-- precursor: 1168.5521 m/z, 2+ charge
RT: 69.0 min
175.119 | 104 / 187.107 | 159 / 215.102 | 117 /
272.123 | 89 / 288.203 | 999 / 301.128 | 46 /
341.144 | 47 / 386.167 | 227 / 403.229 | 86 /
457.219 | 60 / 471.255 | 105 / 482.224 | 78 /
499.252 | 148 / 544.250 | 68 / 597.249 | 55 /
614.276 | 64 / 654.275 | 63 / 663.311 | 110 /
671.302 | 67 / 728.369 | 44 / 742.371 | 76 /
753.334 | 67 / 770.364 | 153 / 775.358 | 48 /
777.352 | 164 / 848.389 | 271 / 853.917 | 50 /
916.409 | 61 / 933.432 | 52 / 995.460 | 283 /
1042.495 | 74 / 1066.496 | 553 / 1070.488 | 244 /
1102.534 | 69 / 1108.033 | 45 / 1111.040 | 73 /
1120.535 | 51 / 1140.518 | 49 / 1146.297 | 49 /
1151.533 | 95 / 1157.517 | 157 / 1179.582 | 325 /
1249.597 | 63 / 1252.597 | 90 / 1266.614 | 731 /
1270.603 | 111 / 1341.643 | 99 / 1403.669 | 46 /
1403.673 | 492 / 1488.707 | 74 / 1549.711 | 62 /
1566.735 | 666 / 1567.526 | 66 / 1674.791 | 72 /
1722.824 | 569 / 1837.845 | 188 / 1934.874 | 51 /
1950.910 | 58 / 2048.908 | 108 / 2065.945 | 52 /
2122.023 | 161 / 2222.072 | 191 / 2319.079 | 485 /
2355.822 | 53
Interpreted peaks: 175.119 = y1 +R; 288.203 = y2 +L; 403.229 = y3 +D; 663.311 = y5 +ME; 777.352 = y6 +N; 848.389 = y7 +A; 995.460 = y8 +F; 1066.496 = y9 +A; 1179.582 = y10 +I; 1266.614 = y11 +S; 1403.673 = y12 +H; 1566.735 = y13 +Y; 1722.824 = y15 +GV; 1837.845 = y16 +D; 1111.040 = y20++; 215.102 = b2 +DV; 272.123 = b3 +G; 386.167 = b4 +N; 499.252 = b5 +I; 614.276 = b6 +D; 671.302 = b7 +G; 770.364 = b8 +V; 933.432 = b9 +Y; 1070.488 = b10 +H; 1157.517 = b11 +S; 1270.603 = b12 +I; 1341.643 = b13 +A; 1488.707 = b14 +F; 2048.908 = b19; 1249.597 = y11-NH3; 1549.711 = y13-NH3; 775.358 = y13-NH3++; 1102.534 = y20-NH3++; 482.224 = b5-NH3; 597.249 = b6-NH3; 654.275 = b7-NH3; 753.334 = b8-NH3; 916.409 = b9-NH3; 1252.597 = b12-H2O; 187.107 = a2; 471.255 = a5; 742.371 = a8; 1042.495 = a10; 301.128 = internal YH; 457.219 = internal GVYH
Likeliest peptide: DVGNIDGVYHSIAFANMEDLR 99%
Modifications: none
Formula: C101H154N28O34S
Calculated mass: 2335.0903 Da
Precursor mass error: -0.3 ppm
Explained intensity: 83%
Backbone bonds with an ion: 19 of 20
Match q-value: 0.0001

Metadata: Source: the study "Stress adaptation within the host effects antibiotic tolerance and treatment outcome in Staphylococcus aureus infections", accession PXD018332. Sample origin: Staphylococcus aureus. Recorded for this sample: extract: insoluble protein fraction, trypsin digest. The digestion used trypsin. MS/MS acquired on Q Exactive.